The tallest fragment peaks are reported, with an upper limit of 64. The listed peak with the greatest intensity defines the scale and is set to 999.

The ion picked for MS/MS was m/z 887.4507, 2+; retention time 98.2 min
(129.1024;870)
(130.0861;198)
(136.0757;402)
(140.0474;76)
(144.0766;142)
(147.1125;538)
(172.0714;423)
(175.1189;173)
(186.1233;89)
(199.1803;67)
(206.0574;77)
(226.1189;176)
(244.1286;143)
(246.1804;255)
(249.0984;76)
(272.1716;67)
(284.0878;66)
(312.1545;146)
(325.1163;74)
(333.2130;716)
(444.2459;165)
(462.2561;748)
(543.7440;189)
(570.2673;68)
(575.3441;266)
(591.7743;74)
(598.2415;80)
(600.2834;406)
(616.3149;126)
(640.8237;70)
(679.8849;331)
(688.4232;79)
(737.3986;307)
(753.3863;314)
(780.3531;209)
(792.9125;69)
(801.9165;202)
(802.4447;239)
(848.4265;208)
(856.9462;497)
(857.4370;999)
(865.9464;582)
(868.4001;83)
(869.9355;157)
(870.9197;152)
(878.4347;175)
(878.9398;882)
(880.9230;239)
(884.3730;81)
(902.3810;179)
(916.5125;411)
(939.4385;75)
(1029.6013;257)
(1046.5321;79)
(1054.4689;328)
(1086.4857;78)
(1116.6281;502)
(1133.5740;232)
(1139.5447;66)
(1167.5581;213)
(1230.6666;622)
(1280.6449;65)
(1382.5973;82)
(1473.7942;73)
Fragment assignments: 129.1024 is y1-H2O | 130.0861 is y1-NH3 | 144.0766 is a1 | 147.1125 is y1 | 172.0714 is b1 | 244.1286 is int. DK | 246.1804 is y2 | 284.0878 is b2-NH3 | 333.2130 is y3 | 444.2459 is y4-H2O | 462.2561 is y4 | 543.7440 is b9 2+ | 575.3441 is y5 | 591.7743 is b10-NH3 2+ | 600.2834 is b10 2+ | 679.8849 is y12 2+ | 688.4232 is y6 | 737.3986 is y13 2+ | 792.9125 is y14-H2O 2+ | 801.9165 is y14 2+ | 878.9398 is p-NH3 2+ | 916.5125 is y8 | 1029.6013 is y9 | 1086.4857 is b9 | 1116.6281 is y10 | 1230.6666 is y11 | 1473.7942 is y13
Possible peptides:
  [Carbamyl]-QEDKNSLNNLIESVK | 60%

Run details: Derived from Nematostella vectensis. Digestion of the proteins employed trypsin. Instrument: Q Exactive, HCD.